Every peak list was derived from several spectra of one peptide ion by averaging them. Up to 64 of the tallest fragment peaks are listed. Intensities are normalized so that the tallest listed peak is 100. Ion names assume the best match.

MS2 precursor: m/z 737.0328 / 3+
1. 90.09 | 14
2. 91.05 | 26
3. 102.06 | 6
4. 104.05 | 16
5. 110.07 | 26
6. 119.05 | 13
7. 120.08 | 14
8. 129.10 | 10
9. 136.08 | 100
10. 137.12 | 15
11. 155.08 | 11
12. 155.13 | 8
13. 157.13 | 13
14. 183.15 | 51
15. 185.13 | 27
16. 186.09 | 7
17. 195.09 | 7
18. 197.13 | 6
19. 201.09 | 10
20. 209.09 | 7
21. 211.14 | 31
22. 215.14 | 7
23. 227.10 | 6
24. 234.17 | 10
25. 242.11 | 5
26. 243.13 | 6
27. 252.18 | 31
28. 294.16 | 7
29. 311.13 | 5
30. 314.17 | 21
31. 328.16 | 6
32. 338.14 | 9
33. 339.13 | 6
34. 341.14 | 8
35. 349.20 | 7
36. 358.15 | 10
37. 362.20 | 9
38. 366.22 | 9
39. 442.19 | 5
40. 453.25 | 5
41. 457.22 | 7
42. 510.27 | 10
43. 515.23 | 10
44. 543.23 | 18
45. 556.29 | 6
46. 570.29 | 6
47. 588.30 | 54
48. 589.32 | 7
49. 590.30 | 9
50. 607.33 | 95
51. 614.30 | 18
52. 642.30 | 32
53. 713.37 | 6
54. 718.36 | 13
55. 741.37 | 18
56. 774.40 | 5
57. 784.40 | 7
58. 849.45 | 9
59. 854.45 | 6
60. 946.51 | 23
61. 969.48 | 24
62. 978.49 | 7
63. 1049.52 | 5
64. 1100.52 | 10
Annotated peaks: E immonium at 102.06, M immonium at 104.05, H immonium at 110.07, Y immonium at 136.08, y_1-H2O at 137.12, int. PG at 155.08, y_1 at 155.13, int. PL-CO at 183.15, b_2 at 186.09, int. GH at 195.09, int. EP-H2O at 209.09, int. PL at 211.14, int. LE-CO at 215.14, int. EP at 227.10, y_2-H2O at 234.17, int. PGS at 242.11, int. LE at 243.13, y_2 at 252.18, int. GHV at 294.16, y_3-NH3 at 349.20, int. YGH at 358.15, y_3 at 366.22, y_4 at 453.25, int. YGHV at 457.22, y_5 at 510.27, a_5 at 515.23, b_5 at 543.23, y_6-H2O at 589.32, y_6-NH3 at 590.30, y_6 at 607.33, a_6 at 614.30, b_6 at 642.30, a_7 at 713.37, y_7-H2O at 718.36, b_7 at 741.37, y_14(2+) at 784.40, y_8 at 849.45, b_8 at 854.45, y_9 at 946.51, b_9 at 969.48, b_10 at 1100.52
Rank 1: GQYGHVVIDMYPLEPGSNPK(+8.01) (confidence 99%)
Modifications: a heavy SILAC label on K20
Calculated mass: 2208.0765 Da
Backbone bonds with an ion: 15 of 19
Protein's organism: Escherichia coli
Residues whose order the peaks leave open: G1-Q2, Y3-H5, L13-E14

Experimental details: This sample is of Escherichia coli origin. Fragmentation: HCD.